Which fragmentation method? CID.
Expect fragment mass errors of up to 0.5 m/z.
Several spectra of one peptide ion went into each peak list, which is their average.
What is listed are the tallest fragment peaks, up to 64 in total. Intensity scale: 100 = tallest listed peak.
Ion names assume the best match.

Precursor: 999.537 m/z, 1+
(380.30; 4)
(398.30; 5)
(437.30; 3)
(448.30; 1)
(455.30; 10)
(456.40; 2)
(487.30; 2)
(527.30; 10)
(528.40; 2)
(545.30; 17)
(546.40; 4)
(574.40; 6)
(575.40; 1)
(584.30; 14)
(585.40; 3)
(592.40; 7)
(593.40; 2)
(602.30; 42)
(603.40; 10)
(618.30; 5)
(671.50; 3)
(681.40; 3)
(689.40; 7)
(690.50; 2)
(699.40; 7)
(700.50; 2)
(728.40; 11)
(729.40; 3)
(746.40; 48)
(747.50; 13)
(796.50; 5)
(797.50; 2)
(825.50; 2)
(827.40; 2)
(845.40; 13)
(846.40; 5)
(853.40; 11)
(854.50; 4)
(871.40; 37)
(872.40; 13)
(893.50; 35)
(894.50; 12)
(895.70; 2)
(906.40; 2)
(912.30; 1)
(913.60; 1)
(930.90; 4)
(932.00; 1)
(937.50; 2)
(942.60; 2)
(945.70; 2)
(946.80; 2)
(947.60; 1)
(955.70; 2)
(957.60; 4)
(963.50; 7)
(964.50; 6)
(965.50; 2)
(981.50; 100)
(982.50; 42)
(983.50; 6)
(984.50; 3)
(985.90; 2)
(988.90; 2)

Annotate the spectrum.
  981.50 parent-18
  746.40 y8
  602.30 b7
  545.30 b6
  584.30 b7-18
  747.50 y8 iso1
  845.40 y9
  853.40 b10
  455.30 y5
  603.40 b7 iso1
  527.30 b6-18
  689.40 y7
  846.40 y9 iso1
  546.40 b6 iso1
  854.50 b10 iso1
  585.40 b7-18 iso1
  681.40 b8-18
  528.40 b6-18 iso1
  456.40 y5 iso1
  690.50 y7 iso1

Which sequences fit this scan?
GPVGPHGPPGK
How sure: 0.99

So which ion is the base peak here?
That peak, m/z 981.50, is parent-18: the whole peptide after loss of water.

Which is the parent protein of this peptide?
Collagen alpha-1(III) chain (Col3a1, P13941), residues 1139 to 1149.

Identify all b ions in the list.
b6, b7 and b10.